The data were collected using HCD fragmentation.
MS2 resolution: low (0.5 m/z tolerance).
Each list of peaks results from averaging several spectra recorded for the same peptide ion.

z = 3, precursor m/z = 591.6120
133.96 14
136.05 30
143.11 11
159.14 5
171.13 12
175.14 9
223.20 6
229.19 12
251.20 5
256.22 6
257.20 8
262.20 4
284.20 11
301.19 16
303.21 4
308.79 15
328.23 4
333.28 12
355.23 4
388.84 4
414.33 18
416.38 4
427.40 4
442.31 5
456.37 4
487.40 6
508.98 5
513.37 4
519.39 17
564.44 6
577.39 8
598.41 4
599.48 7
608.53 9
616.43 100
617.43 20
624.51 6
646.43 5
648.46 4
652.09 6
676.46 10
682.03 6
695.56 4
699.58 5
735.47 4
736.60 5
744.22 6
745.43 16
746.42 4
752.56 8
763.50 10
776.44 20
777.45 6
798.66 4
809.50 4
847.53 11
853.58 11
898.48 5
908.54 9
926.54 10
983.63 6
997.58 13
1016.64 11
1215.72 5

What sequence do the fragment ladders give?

The precursor is at m/z 591.6120, its charge is 3+, and its neutral mass is 1771.814 Da.

Series: y; read from: C-terminus; start: water plus a proton (19.018):
y1 175.14: +156.12 = R
y2 262.20: +87.06 = S
y3 333.28: +71.08 = A
y4 519.39: +186.11 = W
y5 616.43: +97.04 = P
y 776.44: +160.01 = a gap that fits C + G (order open)
y 847.53: +71.09 = A
From the final y ion to the whole peptide (MH+): 925.29 = residues not identified by this step

Stepping through the b ions from the N-terminus, beginning from a proton (1.007):
b2 301.19: +300.18 = a gap that fits H + Y, or N + W (order open)
b3 414.33: +113.14 = L/I
b4 577.39: +163.06 = Y
b5 676.46: +99.07 = V
b6 763.50: +87.04 = S
b7 926.54: +163.04 = Y
b8 997.58: +71.04 = A

Reading, N- to C-terminus: <gap 300.18>LYVSYA<gap 160.01>PWASR (unresolved stretches are given as masses). Any L could be I.

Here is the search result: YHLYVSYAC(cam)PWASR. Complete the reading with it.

The gap of 300.18 is YH, calculated 300.122.
The gap of 160.01 is C(cam), calculated 160.031.
The peptide's calculated mass is 1771.814 Da.

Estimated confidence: confident
Explained peaks:
136.05  immonium Y
159.14  immonium W
175.14  y1
262.20  y2
284.20  b2-NH3
301.19  b2
308.79  y5²⁺
333.28  y3
388.84  y6²⁺
414.33  b3
519.39  y4
577.39  b4
598.41  y5-H2O
616.43  y5
617.43  y5 M+1
648.46  a5
676.46  b5
735.47  a6
745.43  b6-H2O
746.42  b6-H2O M+1
763.50  b6
776.44  y6
777.45  y6 M+1
847.53  y7
908.54  b7-H2O
926.54  b7
997.58  b8